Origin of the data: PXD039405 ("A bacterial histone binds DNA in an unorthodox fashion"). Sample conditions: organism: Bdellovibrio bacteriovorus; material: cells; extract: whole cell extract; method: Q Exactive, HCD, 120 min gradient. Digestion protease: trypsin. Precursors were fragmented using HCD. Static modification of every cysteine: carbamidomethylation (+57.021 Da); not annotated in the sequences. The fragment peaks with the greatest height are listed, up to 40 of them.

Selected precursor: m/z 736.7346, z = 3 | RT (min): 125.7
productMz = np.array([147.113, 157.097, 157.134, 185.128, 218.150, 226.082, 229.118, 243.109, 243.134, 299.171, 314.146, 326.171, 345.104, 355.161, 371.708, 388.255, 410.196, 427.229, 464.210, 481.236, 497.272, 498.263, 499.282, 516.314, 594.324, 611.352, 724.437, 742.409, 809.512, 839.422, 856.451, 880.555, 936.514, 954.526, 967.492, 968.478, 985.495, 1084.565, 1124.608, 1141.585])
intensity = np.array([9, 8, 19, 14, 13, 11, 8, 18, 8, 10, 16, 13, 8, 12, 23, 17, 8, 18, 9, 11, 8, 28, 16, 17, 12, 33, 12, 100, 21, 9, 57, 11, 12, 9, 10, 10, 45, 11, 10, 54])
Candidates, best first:
- ALNQAIIETLGVENPEQGLAK: 99%
Modifications: none
Error: +1.0 ppm
Bond coverage: 16 of 20
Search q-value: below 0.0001
Precursor neutral mass: 2207.182 Da
Order not shown by the fragments: A1-L2, E8-T9, P15-E16, G18-L19
Interpreted peaks:
147.113 → y1+
157.097 → int GV
157.134 → a2+
185.128 → b2+
218.150 → y2+
229.118 → int VE
243.109 → int NQ
243.134 → int IE
299.171 → b3+
314.146 → int NQA
355.161 → int PEQ
371.708 → y7++
388.255 → y4+
427.229 → b4+
481.236 → b5-NH3+
498.263 → b5+
516.314 → y5+
594.324 → b6-NH3+
611.352 → b6+
724.437 → b7+
742.409 → y7+
839.422 → y8-NH3+
856.451 → y8+
936.514 → b9-H2O+
954.526 → b9+
967.492 → y9-H2O+
985.495 → y9+
1084.565 → y10+
1141.585 → y11+